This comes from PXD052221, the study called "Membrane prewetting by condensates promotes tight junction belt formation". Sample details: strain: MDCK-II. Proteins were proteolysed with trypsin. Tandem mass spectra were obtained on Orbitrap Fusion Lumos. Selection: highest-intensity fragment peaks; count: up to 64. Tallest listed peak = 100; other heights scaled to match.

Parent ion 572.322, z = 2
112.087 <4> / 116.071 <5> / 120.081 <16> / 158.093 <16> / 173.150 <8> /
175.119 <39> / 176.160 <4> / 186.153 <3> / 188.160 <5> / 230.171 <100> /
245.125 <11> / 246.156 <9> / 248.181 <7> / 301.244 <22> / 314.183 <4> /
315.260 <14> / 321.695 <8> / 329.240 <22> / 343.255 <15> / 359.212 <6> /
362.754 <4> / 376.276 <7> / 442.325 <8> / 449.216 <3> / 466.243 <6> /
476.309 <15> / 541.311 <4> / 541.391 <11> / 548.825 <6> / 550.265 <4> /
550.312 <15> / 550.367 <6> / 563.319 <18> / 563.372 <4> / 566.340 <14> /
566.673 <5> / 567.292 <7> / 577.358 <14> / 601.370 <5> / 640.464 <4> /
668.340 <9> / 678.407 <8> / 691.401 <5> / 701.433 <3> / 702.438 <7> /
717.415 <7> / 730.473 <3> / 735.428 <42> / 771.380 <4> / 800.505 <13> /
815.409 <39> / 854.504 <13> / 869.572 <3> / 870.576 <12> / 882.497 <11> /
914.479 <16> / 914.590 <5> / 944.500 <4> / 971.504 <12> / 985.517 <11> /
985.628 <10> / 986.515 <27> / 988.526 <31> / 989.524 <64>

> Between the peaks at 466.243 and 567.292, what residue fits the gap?
Taking the difference yields 101.049, in agreement with threonine (T), residue mass 101.048.

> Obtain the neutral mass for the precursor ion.
From (m/z − 1.00728) × 2 we get 1142.629 Da.

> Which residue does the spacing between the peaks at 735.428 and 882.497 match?
The gap comes to 147.069. The residue that fits is phenylalanine (F), residue mass 147.068.

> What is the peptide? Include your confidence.
1) [TMT6plex]-VFTTGFSR: 99%

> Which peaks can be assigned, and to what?
230.171 -> whole tag; 735.428 -> b5; 815.409 -> y7; 175.119 -> y1; 301.244 -> a1; 329.240 -> b1; 563.319 -> precursor-H2O(2+); 120.081 -> imm F; 158.093 -> y1-NH3; 476.309 -> b2; 577.358 -> b3; 854.504 -> a6; 245.125 -> y2-NH3; 882.497 -> b6; 668.340 -> y6; 678.407 -> b4; 567.292 -> y5; 717.415 -> b5-H2O; 466.243 -> y4; 550.265 -> y5-NH3; 112.087 -> imm R-NH3; 449.216 -> y4-NH3

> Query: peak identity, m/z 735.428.
Peak m/z 735.428 -> b5: the first 5 residues (VFTTG), charge 1+.